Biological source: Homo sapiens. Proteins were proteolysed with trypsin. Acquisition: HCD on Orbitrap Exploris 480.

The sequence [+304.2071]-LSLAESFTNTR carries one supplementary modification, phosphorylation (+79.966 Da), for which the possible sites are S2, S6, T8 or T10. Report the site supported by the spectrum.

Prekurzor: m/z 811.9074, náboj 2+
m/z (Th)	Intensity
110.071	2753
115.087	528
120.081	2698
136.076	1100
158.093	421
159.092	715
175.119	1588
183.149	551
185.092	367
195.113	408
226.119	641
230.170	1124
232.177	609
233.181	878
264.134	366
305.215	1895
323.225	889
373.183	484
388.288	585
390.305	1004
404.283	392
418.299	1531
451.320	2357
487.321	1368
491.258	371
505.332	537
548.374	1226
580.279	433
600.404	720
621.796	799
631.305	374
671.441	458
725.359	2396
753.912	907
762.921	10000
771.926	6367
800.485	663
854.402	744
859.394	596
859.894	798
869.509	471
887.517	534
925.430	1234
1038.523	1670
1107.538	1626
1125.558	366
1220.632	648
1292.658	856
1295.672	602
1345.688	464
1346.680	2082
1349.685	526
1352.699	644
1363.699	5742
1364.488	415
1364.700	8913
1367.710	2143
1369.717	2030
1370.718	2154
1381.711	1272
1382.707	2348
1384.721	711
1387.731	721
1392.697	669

With the modification at S2, the peptide reads [+304.2071]-LS[+79.9663]LAESFTNTR. ion(s): y(6) at 725.359, y(7) at 854.402 and y(9) at 1038.523 | fits: S2 | does not fit: S6. y(6) at 725.359, y(7) at 854.402 and y(9) at 1038.523 can be explained by S2 but not by T8. Fits S2, not T10: y(6) at 725.359, y(7) at 854.402 and y(9) at 1038.523.

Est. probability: 99%
Ions assigned:
y(1) 175.119
y(4) 491.258
y(6) 725.359
y(7) 854.402
y(9) 1038.523
b(1) 418.299
y(1)-NH3 158.093
y(3)-NH3 373.183
y(10)-H3PO4 1107.538
b(2)-H3PO4 487.321
b(3)-H3PO4 600.404
b(4)-H3PO4 671.441
b(5)-H3PO4 800.485
b(6)-H3PO4 887.517
a(1) 390.305
parent-H3PO4^2 762.921
imm. F 120.081
tag ion 305.215